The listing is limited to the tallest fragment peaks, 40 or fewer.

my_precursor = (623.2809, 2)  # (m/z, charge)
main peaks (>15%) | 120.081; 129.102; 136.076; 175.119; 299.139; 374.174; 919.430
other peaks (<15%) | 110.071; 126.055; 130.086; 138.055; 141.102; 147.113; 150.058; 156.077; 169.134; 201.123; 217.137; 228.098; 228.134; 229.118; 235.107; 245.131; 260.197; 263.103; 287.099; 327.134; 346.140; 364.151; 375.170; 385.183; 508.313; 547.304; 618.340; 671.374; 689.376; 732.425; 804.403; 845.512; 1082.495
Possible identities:
#1 YYDDAAC[Carbamidomethyl]VLR 99%
PTMs: carbamidomethylation on C7
Chemical formula: C54H80N14O18S
Calculated mass: 1244.5496 Da
Share of listed intensity explained: 51%
Bonds covered: 7 of 9
Observed mass: 1244.547 Da
Order taken from the database: C7-L9
Fragment annotation: Y immonium = 136.08, y1 = 175.12, a2 = 299.14, b2 = 327.13, y4 = 547.30, y5 = 618.34, y6 = 689.38, y7 = 804.40, y8 = 919.43, y9 = 1082.50

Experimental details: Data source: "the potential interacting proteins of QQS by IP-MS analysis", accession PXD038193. Sample organism: Arabidopsis thaliana. Anthers at flower stages 12-15 were collected; proteins were immunoprecipitated via the FLAG or GFP tag and analysed by LC-MS/MS on an LTQ instrument. Sample conditions: material: anthers; time: flower stage 12-15; genotype: wild type; extract: anti-FLAG immunoprecipitation. The protease here was trypsin. How were the spectra acquired? On LTQ, using HCD.